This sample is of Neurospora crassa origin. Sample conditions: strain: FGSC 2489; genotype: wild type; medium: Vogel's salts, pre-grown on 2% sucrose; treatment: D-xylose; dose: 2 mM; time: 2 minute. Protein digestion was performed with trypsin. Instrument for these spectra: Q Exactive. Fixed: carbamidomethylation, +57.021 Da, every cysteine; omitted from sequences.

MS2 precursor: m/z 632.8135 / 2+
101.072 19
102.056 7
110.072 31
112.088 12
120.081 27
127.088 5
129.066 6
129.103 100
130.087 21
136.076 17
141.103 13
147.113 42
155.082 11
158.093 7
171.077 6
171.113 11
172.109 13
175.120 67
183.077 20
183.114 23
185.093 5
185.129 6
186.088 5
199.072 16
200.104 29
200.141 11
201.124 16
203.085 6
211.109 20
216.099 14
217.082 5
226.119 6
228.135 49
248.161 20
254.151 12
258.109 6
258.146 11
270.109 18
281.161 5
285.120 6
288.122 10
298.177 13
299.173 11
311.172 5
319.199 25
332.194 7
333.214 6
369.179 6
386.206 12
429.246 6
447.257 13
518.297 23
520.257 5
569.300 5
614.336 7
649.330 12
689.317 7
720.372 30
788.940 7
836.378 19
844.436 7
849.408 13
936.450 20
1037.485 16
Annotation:
101.072,Q immonium
102.056,E immonium
129.103,y1-H2O
130.087,y1-NH3
147.113,y1
200.141,a2
211.109,b2-NH3
228.135,b2
248.161,y2
270.109,int SEA-H2O
288.122,int SEA
311.172,b3-H2O
319.199,y3
429.246,y4-H2O
447.257,y4
518.297,y5
649.330,y6
720.372,y7
849.408,y8
936.450,y9
1037.485,y10
Matches:
  INTSEAMAQATK: 99%
Molecular formula: C51H89N15O20S
Calculated monoisotopic mass: 1263.6129 Da
Precursor mass error: -0.4 ppm
Intensity explained: 47%
Protein: Phospholipase (NCU06342, Q7S9W4)
Organism: Neurospora crassa
Neutral mass: 1263.612 Da